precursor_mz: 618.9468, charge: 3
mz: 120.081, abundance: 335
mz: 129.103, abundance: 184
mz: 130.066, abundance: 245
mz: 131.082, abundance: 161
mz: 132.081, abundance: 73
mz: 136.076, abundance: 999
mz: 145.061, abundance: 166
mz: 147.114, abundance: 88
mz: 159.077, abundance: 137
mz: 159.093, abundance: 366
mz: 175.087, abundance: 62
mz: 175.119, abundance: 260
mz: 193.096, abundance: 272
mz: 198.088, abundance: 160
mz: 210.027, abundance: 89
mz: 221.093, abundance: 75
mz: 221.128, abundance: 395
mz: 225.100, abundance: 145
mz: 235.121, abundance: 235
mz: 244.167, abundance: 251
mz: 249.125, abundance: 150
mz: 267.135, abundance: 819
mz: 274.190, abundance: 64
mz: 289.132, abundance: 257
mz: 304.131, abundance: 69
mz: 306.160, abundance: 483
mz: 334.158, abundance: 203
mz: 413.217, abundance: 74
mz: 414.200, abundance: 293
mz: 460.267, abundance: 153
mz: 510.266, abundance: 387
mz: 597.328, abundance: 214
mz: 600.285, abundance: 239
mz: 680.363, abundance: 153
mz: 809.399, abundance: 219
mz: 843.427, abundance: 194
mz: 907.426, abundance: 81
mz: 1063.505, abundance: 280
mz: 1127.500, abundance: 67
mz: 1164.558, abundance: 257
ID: ASGYTFTGYYM(ox)HWVR
Estimated probability: 99%
Other candidates: none in contention
Elemental formula: C87H115N21O23S; Theoretical neutral mass: 1853.8195 Da; Bond coverage: 7 of 14; Protein: Immunoglobulin heavy variable 1-2 (IGHV1-2, P23083); Protein positions: 43-57; Organism: Homo sapiens; Observed mass: 1853.819 Da; Residues whose order the peaks leave open: A1-S2, G3-T7, G8-Y9, Y10-M11
Assignments:
mz: 120.081, abundance: 335, assignment: immonium F
mz: 129.103, abundance: 184, assignment: ?
mz: 130.066, abundance: 245, assignment: ?
mz: 131.082, abundance: 161, assignment: a2
mz: 132.081, abundance: 73, assignment: ?
mz: 136.076, abundance: 999, assignment: immonium Y
mz: 145.061, abundance: 166, assignment: ?
mz: 147.114, abundance: 88, assignment: ?
mz: 159.077, abundance: 137, assignment: b2
mz: 159.093, abundance: 366, assignment: immonium W
mz: 175.087, abundance: 62, assignment: ?
mz: 175.119, abundance: 260, assignment: y1
mz: 193.096, abundance: 272, assignment: ?
mz: 198.088, abundance: 160, assignment: b3-H2O
mz: 210.027, abundance: 89, assignment: ?
mz: 221.093, abundance: 75, assignment: ?
mz: 221.128, abundance: 395, assignment: ?
mz: 225.100, abundance: 145, assignment: ?
mz: 235.121, abundance: 235, assignment: ?
mz: 244.167, abundance: 251, assignment: ?
mz: 249.125, abundance: 150, assignment: ?
mz: 267.135, abundance: 819, assignment: ?
mz: 274.190, abundance: 64, assignment: y2
mz: 289.132, abundance: 257, assignment: ?
mz: 304.131, abundance: 69, assignment: ?
mz: 306.160, abundance: 483, assignment: ?
mz: 334.158, abundance: 203, assignment: ?
mz: 413.217, abundance: 74, assignment: ?
mz: 414.200, abundance: 293, assignment: ?
mz: 460.267, abundance: 153, assignment: y3
mz: 510.266, abundance: 387, assignment: ?
mz: 597.328, abundance: 214, assignment: y4
mz: 600.285, abundance: 239, assignment: ?
mz: 680.363, abundance: 153, assignment: y5-CH4SO
mz: 809.399, abundance: 219, assignment: ?
mz: 843.427, abundance: 194, assignment: y6-CH4SO
mz: 907.426, abundance: 81, assignment: y6
mz: 1063.505, abundance: 280, assignment: ?
mz: 1127.500, abundance: 67, assignment: y8
mz: 1164.558, abundance: 257, assignment: y9-CH4SO

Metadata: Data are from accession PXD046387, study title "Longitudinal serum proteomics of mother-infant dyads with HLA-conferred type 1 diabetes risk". In terms of species, the sample is from Homo sapiens. The sample: material: serum; clinical group: HLA-conferred type 1 diabetes risk. Digestion: trypsin. For these measurements the instrument was Q Exactive HF and fragmentation was done by HCD.